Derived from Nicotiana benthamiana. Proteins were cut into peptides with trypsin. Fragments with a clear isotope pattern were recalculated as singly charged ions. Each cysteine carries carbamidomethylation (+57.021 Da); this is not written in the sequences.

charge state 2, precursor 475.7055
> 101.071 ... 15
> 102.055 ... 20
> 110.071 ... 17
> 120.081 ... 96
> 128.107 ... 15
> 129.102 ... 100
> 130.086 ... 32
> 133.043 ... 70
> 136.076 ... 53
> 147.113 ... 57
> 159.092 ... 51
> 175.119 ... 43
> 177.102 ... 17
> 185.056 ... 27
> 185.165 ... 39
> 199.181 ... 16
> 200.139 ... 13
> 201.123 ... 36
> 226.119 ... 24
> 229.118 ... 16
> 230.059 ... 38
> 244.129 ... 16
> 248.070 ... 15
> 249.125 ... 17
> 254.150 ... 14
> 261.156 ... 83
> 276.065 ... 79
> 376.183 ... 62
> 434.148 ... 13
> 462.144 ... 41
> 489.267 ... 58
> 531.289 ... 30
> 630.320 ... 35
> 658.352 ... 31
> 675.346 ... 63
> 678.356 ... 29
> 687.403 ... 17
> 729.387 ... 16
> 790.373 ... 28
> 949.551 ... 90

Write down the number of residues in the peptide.
It contains 7 residues.

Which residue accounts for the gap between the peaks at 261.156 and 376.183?
gap=115.027; residue=aspartate (D); residue mass=115.027

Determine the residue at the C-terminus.
Lysine [K].

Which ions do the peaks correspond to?
129.102	y1-H2O
130.086	y1-NH3
133.043	a1
147.113	y1
159.092	W immonium
201.123	internal LD-CO
229.118	internal LD
244.129	y2-NH3
248.070	a2
261.156	y2
276.065	b2
376.183	y3
434.148	a3
462.144	b3
489.267	y4
675.346	y5
790.373	y6

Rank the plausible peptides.
CDWLDNK
Probability correct: 0.99

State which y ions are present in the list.
y1, y2, y3, y4, y5 and y6.

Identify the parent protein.
Peptidyl-prolyl cis-trans isomerase (LOC104238093, A0A1U7XF24, Nicotiana sylvestris), residues 143 to 149; the same sequence is also encoded elsewhere (other genes: 1).